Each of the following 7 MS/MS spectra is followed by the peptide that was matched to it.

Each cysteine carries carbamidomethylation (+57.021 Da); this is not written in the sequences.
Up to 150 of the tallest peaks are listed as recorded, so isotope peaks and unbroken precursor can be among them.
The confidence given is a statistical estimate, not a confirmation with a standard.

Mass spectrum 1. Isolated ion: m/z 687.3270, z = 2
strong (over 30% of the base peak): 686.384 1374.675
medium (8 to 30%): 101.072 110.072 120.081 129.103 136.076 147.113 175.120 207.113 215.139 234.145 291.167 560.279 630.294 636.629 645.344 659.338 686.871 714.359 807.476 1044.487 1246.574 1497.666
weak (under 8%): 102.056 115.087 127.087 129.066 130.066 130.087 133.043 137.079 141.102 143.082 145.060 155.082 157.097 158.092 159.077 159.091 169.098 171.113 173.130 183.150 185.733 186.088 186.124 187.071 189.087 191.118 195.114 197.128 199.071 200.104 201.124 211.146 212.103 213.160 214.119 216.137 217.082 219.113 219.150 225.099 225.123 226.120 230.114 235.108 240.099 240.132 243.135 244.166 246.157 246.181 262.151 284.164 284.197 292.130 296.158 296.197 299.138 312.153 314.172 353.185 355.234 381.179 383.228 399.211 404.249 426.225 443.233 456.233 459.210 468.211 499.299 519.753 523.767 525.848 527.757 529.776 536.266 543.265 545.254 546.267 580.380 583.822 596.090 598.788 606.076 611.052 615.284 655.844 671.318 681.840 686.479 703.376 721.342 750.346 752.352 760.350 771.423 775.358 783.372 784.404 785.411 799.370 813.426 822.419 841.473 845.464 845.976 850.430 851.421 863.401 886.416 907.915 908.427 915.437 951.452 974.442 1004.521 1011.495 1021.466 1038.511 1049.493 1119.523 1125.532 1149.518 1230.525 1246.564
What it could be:
1) DTIEMLQSGSHR: highly likely
Precursor error: -0.8 ppm
Organism: Trypanosoma brucei
Stretches of unproven order: D1-T2, S10-H11
Marked peaks: {"175.120": "y1", "101.072": "immonium Q", "110.072": "immonium H", "1044.487": "y9", "399.211": "y3", "915.437": "y8", "784.404": "y7", "671.318": "y6", "543.265": "y5", "312.153": "b3-H2O", "102.056": "immonium E", "217.082": "b2", "459.210": "b4", "189.087": "a2", "158.092": "y1-NH3", "199.071": "b2-H2O", "456.233": "y4"}

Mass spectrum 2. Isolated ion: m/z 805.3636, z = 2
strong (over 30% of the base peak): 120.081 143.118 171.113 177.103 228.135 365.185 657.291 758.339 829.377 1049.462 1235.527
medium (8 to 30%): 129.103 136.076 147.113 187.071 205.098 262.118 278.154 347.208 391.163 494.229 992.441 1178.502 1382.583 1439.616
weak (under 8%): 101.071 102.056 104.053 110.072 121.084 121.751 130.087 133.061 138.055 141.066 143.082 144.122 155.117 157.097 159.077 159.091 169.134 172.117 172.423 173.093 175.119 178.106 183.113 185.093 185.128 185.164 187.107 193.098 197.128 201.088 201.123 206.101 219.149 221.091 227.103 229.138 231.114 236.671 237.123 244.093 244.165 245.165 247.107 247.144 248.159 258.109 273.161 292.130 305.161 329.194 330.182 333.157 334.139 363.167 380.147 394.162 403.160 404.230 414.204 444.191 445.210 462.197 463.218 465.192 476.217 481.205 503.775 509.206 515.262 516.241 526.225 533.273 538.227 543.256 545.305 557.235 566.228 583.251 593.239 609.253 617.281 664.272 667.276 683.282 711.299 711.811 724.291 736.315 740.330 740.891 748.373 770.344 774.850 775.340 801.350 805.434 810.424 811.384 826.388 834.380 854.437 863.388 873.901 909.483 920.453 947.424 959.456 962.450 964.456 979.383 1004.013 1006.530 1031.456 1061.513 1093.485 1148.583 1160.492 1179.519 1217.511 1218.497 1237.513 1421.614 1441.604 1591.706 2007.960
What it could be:
1) AVGFGEGYATYESMK: almost certain
Precursor error: -0.2 ppm
Stretches of unproven order: A1-V2
Marked peaks: {"1049.462": "y9", "143.118": "a2", "1235.527": "y11", "829.377": "y7", "171.113": "b2", "120.081": "immonium F", "228.135": "b3", "177.103": "internal GF-CO", "758.339": "y6", "365.185": "y3", "657.291": "y5", "1439.616": "y13", "992.441": "y8", "494.229": "y4", "136.076": "immonium Y", "205.098": "internal GF", "187.071": "internal GE", "147.113": "y1", "262.118": "internal GFG", "129.103": "y1-H2O", "1178.502": "y10", "278.154": "y2", "1382.583": "y12", "391.163": "internal GFGE", "130.087": "y1-NH3", "244.093": "internal GEG", "1217.511": "y11-H2O", "102.056": "immonium E", "476.217": "y4-H2O", "229.138": "b3 isotope", "292.130": "internal GYA", "334.139": "internal FGE", "159.077": "internal GE-CO", "1160.492": "y10-H2O", "193.098": "internal GY-CO", "104.053": "immonium M", "144.122": "a2 isotope", "157.097": "internal VG", "380.147": "internal YES", "121.084": "immonium F isotope", "173.093": "internal AT", "178.106": "internal GF-CO isotope", "543.256": "b6-H2O", "172.117": "b2 isotope", "740.330": "y6-H2O", "1218.497": "y11-NH3", "1031.456": "y9-H2O", "834.380": "b9-H2O", "683.282": "y12-NH3^2", "394.162": "internal TYE", "1421.614": "y13-H2O", "206.101": "internal GF isotope", "221.091": "internal GY"}

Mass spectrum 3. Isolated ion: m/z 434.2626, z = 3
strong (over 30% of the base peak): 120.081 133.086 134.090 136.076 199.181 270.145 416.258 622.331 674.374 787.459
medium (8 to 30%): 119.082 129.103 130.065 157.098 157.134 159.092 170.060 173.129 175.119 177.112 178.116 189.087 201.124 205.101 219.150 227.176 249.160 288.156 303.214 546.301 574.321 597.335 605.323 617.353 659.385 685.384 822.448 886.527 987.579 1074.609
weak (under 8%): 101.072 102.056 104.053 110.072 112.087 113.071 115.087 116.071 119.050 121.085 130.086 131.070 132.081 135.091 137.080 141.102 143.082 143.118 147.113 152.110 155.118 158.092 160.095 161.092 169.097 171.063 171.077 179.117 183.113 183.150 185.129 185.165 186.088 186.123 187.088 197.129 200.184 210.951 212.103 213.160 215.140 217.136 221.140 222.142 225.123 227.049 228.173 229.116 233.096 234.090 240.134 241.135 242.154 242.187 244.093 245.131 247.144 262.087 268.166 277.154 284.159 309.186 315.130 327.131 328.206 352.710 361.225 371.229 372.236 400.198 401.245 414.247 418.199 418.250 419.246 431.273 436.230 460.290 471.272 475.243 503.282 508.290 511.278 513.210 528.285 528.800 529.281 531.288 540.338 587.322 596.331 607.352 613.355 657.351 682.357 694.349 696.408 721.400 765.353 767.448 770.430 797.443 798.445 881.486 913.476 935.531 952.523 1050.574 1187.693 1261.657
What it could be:
1) IISTVIGWQKR: almost certain
Precursor error: -0.3 ppm
Organism: Trypanosoma brucei
Stretches of unproven order: none
Marked peaks: {"674.374": "y5", "787.459": "y6", "199.181": "a2", "270.145": "internal STV-H2O", "886.527": "y7", "175.119": "y1", "1074.609": "y9", "159.092": "immonium W", "288.156": "internal STV", "617.353": "y4", "303.214": "y2", "987.579": "y8", "227.176": "b2", "101.072": "immonium Q", "431.273": "y3", "1187.693": "y10", "200.184": "a2 isotope", "657.351": "y5-NH3", "371.229": "internal TVIG", "414.247": "y3-NH3", "158.092": "y1-NH3", "160.095": "immonium W isotope", "152.110": "y2^2", "770.430": "y6-NH3", "112.087": "immonium R-NH3", "528.800": "y9-H2O^2"}

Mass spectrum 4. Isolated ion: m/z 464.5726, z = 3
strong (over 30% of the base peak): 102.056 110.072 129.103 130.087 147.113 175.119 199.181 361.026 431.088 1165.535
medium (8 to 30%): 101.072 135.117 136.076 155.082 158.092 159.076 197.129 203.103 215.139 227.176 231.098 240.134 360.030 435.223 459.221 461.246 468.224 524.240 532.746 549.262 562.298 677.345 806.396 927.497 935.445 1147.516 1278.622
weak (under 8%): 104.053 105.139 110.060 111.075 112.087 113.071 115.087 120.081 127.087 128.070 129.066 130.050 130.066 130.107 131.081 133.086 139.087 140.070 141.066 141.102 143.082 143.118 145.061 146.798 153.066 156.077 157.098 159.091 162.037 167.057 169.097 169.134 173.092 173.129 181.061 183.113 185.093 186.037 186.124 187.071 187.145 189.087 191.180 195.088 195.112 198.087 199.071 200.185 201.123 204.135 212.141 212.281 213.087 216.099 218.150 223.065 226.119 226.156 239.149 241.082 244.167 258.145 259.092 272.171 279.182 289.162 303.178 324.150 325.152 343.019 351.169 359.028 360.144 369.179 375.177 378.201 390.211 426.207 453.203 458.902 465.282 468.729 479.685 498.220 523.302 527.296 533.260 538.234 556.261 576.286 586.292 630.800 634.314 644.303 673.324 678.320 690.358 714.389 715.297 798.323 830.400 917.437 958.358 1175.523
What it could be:
1) LLTEEEKNGSSGK: almost certain
Precursor error: +1.4 ppm
Organism: Trypanosoma brucei
Stretches of unproven order: E6-K7
Marked peaks: {"129.103": "y1-H2O", "1165.535": "y11", "199.181": "a2", "102.056": "immonium E", "147.113": "y1", "130.087": "y1-NH3", "1147.516": "y11-H2O", "935.445": "y9", "1278.622": "y12", "806.396": "y8", "549.262": "y6", "532.746": "y10^2", "227.176": "b2", "468.224": "y9^2", "459.221": "y9-H2O^2", "435.223": "y5", "524.240": "y10-NH3^2", "204.135": "y2", "378.201": "y4", "468.729": "y9^2 isotope", "186.124": "y2-H2O", "458.902": "p-NH3^3", "630.800": "y12-H2O^2", "200.185": "a2 isotope", "917.437": "y9-H2O"}

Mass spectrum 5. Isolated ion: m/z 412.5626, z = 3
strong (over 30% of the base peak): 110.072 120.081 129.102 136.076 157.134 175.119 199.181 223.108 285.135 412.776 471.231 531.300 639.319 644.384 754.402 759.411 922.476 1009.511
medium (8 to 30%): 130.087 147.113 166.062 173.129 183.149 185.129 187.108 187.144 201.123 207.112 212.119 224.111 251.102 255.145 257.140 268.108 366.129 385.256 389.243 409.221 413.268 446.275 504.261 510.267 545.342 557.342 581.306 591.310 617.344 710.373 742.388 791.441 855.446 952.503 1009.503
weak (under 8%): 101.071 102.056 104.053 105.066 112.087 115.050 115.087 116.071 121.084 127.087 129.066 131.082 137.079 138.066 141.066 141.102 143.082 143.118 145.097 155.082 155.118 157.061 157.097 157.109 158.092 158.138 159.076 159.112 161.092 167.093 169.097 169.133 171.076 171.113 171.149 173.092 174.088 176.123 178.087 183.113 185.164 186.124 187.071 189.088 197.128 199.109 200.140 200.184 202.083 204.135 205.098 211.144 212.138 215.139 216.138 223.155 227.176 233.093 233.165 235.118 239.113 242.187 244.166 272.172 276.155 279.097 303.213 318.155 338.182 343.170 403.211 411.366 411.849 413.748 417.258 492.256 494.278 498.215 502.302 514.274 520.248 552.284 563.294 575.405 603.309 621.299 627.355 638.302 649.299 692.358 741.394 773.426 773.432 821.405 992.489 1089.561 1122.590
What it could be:
1) IISYDINNKR: almost certain
Precursor error: -0.8 ppm
Organism: Trypanosoma brucei
Stretches of unproven order: none
Marked peaks: {"759.411": "y6", "175.119": "y1", "199.181": "a2", "644.384": "y5", "136.076": "immonium Y", "531.300": "y4", "922.476": "y7", "366.129": "internal SYD", "1009.503": "y8", "742.388": "y6-NH3", "227.176": "b2", "514.274": "y4-NH3", "158.092": "y1-NH3", "1122.590": "y9", "417.258": "y3", "200.184": "a2 isotope", "112.087": "immonium R-NH3", "303.213": "y2", "627.355": "y5-NH3", "992.489": "y8-NH3", "137.079": "immonium Y isotope", "741.394": "y6-H2O", "176.123": "y1 isotope", "157.109": "y1-H2O"}

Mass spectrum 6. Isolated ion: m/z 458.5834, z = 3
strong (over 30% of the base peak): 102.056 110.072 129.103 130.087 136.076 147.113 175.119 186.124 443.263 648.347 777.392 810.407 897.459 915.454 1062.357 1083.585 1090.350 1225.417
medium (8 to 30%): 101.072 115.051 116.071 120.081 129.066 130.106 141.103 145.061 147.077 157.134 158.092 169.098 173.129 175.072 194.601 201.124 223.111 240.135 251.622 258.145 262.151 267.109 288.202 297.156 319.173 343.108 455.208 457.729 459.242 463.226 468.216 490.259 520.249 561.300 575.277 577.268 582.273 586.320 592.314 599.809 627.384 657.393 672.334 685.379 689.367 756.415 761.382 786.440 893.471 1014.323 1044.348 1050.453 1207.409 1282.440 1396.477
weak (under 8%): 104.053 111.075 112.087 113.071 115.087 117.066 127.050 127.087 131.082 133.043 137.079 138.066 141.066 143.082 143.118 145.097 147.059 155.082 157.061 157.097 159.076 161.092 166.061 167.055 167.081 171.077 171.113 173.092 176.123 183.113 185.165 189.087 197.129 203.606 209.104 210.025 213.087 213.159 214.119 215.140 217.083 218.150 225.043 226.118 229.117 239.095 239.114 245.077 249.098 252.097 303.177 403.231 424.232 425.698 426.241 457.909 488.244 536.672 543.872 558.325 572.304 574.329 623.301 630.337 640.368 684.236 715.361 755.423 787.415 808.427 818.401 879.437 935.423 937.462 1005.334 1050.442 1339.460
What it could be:
1) KKEDALQASVER: highly likely
Precursor error: -1.9 ppm
Organism: Trypanosoma brucei
Stretches of unproven order: E3-A5, V10-E11
Marked peaks: {"129.103": "b2^2", "175.119": "y1", "102.056": "immonium E", "561.300": "y5", "689.367": "y6", "101.072": "immonium Q", "657.393": "a6", "490.259": "y4", "685.379": "b6", "158.092": "y1-NH3", "672.334": "y6-NH3", "112.087": "immonium R-NH3", "572.304": "b5", "403.231": "y3", "176.123": "y1 isotope"}

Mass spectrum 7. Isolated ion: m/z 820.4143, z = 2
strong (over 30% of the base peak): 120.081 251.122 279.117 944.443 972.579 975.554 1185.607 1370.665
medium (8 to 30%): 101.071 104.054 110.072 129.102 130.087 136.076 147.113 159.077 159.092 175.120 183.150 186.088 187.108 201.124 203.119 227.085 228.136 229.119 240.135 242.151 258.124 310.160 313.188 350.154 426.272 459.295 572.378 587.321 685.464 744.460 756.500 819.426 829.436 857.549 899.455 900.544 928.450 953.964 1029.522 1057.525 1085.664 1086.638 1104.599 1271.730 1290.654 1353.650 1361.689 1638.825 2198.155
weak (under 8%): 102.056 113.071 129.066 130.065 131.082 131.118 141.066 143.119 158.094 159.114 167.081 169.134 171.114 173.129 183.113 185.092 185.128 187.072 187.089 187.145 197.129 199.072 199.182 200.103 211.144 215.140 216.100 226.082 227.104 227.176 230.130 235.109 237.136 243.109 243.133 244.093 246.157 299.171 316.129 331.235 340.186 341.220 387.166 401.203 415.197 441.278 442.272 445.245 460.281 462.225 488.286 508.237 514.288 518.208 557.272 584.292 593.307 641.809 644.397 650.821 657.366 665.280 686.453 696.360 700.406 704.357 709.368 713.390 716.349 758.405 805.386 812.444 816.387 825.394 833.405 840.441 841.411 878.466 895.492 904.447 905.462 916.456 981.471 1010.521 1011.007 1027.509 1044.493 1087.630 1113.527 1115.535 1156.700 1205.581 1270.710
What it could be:
1) FMAWEPSFIAAIEK: highly likely
Precursor error: +1.5 ppm
Organism: Trypanosoma brucei
Stretches of unproven order: F1-M2, P6-F8, I9-A10, A11-E13
Marked peaks: {"975.554": "y9", "120.081": "immonium F", "279.117": "b2", "251.122": "a2", "159.092": "immonium W", "350.154": "b3", "1104.599": "y10", "147.113": "y1", "129.102": "y1-H2O", "587.321": "internal PSFIAA", "130.087": "y1-NH3", "104.054": "immonium M", "514.288": "y5-NH3", "665.280": "b5", "460.281": "y4", "102.056": "immonium E", "442.272": "y4-H2O", "387.166": "internal AWE", "644.397": "y6", "488.286": "y9^2", "518.208": "internal MAWE", "445.245": "internal PSFI"}

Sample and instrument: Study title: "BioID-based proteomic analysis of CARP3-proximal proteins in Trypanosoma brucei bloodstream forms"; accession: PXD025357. Derived from Trypanosoma brucei. Proteolysis: trypsin. Spectrometer: Q Exactive. The software merged each recognised isotope cluster into one peak at charge 1.